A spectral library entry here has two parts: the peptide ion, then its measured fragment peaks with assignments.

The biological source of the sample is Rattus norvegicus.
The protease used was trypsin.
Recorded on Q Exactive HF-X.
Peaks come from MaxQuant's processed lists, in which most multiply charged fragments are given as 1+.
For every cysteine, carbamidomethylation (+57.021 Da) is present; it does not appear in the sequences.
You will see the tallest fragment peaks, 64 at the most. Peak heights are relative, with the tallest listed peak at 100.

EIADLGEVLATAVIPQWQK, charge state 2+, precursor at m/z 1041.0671
peak 686.363 100 (y5)
peak 341.215 19
peak 461.251 16 (y3)
peak 226.119 15 (internal PQ)
peak 799.444 11 (y6)
peak 429.207 11
peak 412.199 10 (internal PQW)
peak 411.191 9 (b4-18)
peak 215.140 9 (a2)
peak 1254.722 9 (y11)
peak 259.093 9
peak 540.265 9
peak 300.158 9 (internal IAD)
peak 243.135 8 (b2)
peak 1141.633 8 (y10)
peak 668.341 8
peak 1070.579 6 (y9)
peak 200.140 6
peak 581.293 6 (b6-18)
peak 258.093 6
peak 187.073 5 (internal AD)
peak 415.186 5 (internal DLGE)
peak 728.361 5
peak 686.621 5
peak 524.270 5 (b5-18)
peak 365.185 5
peak 600.329 5
peak 800.460 5
peak 326.174 4
peak 228.136 4
peak 301.829 4
peak 583.322 4
peak 1347.717 4
peak 542.287 4 (b5)
peak 280.168 4
peak 197.129 4
peak 272.167 4
peak 296.161 4 (b3-18)
peak 229.120 4 (internal DL)
peak 1348.701 4
peak 1142.611 4
peak 129.103 4 (y1-18)
peak 827.420 4 (b8)
peak 486.222 3
peak 514.246 3
peak 383.187 3
peak 880.493 3
peak 670.363 3
peak 147.114 3 (y1)
peak 244.167 3
peak 497.276 3
peak 898.492 3
peak 286.142 3 (internal DLG)
peak 315.143 3 (internal QW)
peak 413.220 3
peak 399.222 3 (internal LGEV)
peak 809.424 3
peak 414.209 3
peak 116.167 2
Probability: 99%